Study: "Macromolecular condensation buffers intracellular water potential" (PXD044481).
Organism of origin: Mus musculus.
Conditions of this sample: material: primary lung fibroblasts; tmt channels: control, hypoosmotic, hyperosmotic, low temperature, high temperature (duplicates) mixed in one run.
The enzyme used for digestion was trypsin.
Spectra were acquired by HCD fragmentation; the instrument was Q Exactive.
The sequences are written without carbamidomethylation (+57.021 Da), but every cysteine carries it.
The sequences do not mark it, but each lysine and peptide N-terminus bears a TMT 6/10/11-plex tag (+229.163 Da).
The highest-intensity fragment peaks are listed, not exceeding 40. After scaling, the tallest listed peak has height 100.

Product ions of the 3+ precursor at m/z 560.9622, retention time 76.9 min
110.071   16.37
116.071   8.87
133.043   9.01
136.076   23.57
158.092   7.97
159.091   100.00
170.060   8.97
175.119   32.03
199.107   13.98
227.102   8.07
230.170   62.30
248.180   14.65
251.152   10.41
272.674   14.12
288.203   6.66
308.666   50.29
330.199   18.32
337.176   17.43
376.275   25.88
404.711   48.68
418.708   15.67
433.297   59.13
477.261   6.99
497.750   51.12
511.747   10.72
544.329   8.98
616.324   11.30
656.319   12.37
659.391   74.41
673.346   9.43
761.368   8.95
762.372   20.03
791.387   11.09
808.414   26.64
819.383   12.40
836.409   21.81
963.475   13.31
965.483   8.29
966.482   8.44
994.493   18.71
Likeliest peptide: RDDGYWPEGK
Confidence in the match: very high, 99%
Other candidates: -
PTMs: only the fixed ones
Calculated monoisotopic mass: 1679.8673 Da
Precursor error: -1.5 ppm
Matched intensity: 65%
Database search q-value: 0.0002
Protein: Scaffold attachment factor B2 (Safb2, Q80YR5)
Position in protein: 780-789
Residues the ladder does not order: R1-D2, P7-E8
Assignments:
- 136.076: Y immonium
- 159.091: W immonium
- 199.107: PE-CO internal
- 227.102: PE internal
- 230.170: tag ion
- 251.152: b2++
- 308.666: b3++
- 330.199: y4++
- 337.176: b4++
- 376.275: y1
- 418.708: b5++
- 433.297: y2
- 511.747: b6++
- 544.329: y3-H2O
- 616.324: b3
- 656.319: b4-NH3
- 659.391: y4
- 673.346: b4
- 808.414: a5
- 819.383: b5-NH3
- 836.409: b5